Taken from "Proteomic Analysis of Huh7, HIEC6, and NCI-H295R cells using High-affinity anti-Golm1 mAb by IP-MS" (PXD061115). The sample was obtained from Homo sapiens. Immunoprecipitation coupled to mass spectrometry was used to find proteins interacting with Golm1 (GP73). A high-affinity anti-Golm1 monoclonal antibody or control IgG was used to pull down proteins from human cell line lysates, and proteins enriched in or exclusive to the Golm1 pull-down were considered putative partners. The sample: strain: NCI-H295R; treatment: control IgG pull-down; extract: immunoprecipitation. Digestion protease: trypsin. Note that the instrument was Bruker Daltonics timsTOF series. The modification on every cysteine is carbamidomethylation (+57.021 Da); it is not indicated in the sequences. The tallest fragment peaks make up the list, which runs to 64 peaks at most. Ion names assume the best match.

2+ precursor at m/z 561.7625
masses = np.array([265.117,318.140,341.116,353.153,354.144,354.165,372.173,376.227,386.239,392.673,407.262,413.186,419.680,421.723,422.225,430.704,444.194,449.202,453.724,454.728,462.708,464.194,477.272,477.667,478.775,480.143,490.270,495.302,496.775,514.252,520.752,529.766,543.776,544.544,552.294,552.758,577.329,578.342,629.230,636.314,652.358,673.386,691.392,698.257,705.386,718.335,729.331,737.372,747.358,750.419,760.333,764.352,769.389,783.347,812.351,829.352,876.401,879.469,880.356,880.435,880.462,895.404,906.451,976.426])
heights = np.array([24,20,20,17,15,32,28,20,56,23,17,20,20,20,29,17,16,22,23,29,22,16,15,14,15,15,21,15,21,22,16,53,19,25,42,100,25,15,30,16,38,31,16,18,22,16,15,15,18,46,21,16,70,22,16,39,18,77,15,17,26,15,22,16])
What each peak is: 407.262 (y3 +IFK); 769.389 (y6 +QM(+15.99)S); 906.451 (y7 +H); 453.724 (y7++); 354.144 (b3 +ESH); 629.230 (b5 +QM(+15.99)); 829.352 (b7 +SI); 976.426 (b8 +F); 477.272 (y4-NH3); 464.194 (b4-H2O); 698.257 (b6-H2O); 529.766 (precursor-CH4SO++); 552.758 (precursor-H2O++)
Leading candidate: ESHQM(+15.99)SIFK, confident
Modifications: oxidation on M5
Monoisotopic mass: 1121.5175 Da
Explained intensity: 27%
Protein's organism: Homo sapiens
Stretches of unproven order: E1-S2, Q4-M5